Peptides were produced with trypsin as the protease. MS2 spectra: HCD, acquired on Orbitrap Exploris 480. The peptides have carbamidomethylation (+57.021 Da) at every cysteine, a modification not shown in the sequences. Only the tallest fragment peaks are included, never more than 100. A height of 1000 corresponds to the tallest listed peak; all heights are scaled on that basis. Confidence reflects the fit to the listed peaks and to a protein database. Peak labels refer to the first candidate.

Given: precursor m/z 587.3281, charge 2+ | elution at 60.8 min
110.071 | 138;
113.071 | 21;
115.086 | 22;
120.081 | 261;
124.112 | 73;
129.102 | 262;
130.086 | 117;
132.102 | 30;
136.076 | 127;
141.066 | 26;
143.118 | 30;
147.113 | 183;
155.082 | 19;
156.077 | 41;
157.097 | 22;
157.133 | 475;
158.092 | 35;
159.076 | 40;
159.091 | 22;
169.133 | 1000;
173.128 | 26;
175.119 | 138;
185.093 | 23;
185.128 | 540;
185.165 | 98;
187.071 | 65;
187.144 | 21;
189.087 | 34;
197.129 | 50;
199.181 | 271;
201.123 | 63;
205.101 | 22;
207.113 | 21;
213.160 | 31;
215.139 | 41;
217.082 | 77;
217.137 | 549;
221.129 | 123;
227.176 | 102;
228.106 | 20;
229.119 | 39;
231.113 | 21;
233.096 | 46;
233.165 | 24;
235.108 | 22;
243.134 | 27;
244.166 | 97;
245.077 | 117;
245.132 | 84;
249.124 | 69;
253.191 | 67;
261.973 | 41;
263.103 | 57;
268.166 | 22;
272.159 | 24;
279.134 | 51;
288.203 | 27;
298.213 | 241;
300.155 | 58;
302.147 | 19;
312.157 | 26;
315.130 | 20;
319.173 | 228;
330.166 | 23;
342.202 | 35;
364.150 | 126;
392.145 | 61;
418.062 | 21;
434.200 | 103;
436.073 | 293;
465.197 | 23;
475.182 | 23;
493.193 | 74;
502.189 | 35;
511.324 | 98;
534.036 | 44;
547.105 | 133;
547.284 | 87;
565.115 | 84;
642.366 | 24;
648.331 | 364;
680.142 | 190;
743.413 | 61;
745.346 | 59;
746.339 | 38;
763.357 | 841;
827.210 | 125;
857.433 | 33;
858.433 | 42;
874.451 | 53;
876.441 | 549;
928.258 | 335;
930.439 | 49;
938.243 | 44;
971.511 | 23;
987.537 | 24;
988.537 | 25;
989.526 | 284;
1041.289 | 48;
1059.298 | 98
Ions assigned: 175.119 is y1 +R, 319.173 is y3 +SG, 434.200 is y4 +D, 547.284 is y5 +I, 648.331 is y6 +T, 763.357 is y7 +D, 876.441 is y8 +I, 989.526 is y9 +L, 185.128 is b2 +AL, 298.213 is b3 +L, 158.092 is y1-NH3, 302.147 is y3-NH3, 745.346 is y7-H2O, 858.433 is y8-H2O, 971.511 is y9-H2O, 157.133 is a2, 312.157 is int IDT-H2O, 330.166 is int IDT, 342.202 is int LID
Assignment: ALLIDTIDSGR
Confidence: 0.99
PTMs: none; Chemical formula: C50H88N14O18; Theoretical neutral mass: 1172.6401 Da; Precursor error: +1.3 ppm; Explained intensity: 37%; Bond coverage: 8 of 10; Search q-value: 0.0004; Precursor neutral mass: 1172.642 Da